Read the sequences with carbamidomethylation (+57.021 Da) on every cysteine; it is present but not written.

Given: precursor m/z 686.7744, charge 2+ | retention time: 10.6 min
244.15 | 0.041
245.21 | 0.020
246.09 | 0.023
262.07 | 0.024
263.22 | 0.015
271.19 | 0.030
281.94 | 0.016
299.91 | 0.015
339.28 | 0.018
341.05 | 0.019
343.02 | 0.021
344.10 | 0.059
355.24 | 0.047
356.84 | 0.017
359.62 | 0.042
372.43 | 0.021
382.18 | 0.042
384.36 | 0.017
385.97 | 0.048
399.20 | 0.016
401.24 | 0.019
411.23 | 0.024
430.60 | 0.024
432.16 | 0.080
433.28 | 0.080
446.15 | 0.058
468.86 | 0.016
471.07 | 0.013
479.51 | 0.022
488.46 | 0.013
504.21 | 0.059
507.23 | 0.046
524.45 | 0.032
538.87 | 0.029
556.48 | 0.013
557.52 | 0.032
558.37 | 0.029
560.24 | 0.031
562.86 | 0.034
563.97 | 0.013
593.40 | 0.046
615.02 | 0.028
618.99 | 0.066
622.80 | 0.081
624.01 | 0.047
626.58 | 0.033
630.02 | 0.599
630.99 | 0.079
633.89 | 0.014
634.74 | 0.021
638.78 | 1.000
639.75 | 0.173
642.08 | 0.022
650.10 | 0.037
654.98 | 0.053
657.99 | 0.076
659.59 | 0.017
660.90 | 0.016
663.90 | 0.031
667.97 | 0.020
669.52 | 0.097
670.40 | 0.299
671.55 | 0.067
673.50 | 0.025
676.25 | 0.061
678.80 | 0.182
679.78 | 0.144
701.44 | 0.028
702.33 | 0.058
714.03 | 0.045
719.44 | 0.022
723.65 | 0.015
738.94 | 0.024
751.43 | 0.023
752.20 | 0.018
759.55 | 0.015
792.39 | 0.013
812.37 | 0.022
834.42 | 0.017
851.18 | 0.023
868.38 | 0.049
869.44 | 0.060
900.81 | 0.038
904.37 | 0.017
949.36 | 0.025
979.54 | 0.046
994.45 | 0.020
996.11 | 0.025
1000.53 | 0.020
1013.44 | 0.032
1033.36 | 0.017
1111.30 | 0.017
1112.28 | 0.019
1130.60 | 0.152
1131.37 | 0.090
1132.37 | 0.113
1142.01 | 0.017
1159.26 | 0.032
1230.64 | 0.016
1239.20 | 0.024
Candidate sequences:
#1 TCDEGSS(ph)PSKPK	60%
#2 TCDEGSSPS(ph)KPK	25%
#3 something unlisted	15%
Peak identities for the first candidate:
355.24	y3-NH3
650.10	b6
1013.44	y10-H3PO4
262.07	b2
372.43	y3

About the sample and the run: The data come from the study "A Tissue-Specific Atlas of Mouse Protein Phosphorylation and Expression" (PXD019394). Sample source (organism): Mus musculus. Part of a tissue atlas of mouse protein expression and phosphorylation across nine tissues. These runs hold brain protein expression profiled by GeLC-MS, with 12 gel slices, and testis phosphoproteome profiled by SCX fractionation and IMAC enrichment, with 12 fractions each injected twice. The sample: run type: fraction series; material: testis; extract: phosphopeptides, SCX-IMAC enrichment; fraction: 9. Peptides were produced with trypsin as the protease. Fragmentation: CID; instrument: LTQ Orbitrap. Fragments were measured at unit resolution, so match them within 0.5 m/z.